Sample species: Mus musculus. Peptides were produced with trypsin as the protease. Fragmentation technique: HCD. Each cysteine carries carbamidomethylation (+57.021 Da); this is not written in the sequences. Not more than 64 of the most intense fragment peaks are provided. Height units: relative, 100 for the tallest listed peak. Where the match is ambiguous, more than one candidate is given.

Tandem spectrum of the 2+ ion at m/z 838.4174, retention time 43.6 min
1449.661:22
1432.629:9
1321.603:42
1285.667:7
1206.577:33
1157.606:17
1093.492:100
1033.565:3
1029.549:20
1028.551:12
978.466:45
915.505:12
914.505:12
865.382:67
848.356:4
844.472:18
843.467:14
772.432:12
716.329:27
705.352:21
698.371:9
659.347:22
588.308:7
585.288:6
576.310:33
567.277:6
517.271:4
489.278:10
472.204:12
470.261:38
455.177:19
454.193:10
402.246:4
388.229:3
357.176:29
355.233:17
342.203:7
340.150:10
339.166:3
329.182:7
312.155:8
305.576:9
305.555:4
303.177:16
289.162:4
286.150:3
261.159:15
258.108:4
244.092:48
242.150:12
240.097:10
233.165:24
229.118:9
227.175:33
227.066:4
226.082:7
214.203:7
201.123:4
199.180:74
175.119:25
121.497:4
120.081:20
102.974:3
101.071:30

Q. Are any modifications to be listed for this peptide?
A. The answer is no.

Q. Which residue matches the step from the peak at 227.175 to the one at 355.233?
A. Observed difference: 128.058. Matching residue: glutamine (Q). Residue mass: 128.059.

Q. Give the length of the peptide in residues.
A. 14 residues long.

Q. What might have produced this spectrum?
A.
1. IIQDIDLCESSVQR | 99%

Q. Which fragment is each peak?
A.
| m/z | ion |
|---|---|
| 1093.492 | y9 |
| 199.180 | a2 |
| 865.382 | y7 |
| 244.092 | internal QD |
| 978.466 | y8 |
| 1321.603 | y11 |
| 470.261 | b4 |
| 227.175 | b2 |
| 1206.577 | y10 |
| 576.310 | y5 |
| 101.071 | immonium Q |
| 357.176 | internal IQD |
| 716.329 | y12-H2O 2+ |
| 175.119 | y1 |
| 1449.661 | y12 |
| 705.352 | y6 |
| 355.233 | b3 |
| 303.177 | y2 |
| 242.150 | internal IQ |
| 472.204 | internal QDID |
| 489.278 | y4 |
| 1432.629 | y12-NH3 |
| 229.118 | internal DI |
| 698.371 | b6 |
| 342.203 | internal IDL |
| 201.123 | internal DI-CO |
| 402.246 | y3 |
| 848.356 | y7-NH3 |
| 286.150 | y2-NH3 |
Looks chimeric with: FLEQQNAALAAEVNR, charge 2, m/z 837.43; its peaks: b2 261.159, y2 289.162, y3 388.229, y4 517.271, y5 588.308, y6 659.347, y7 772.432, y8 843.467, y9 914.505, y10 1028.551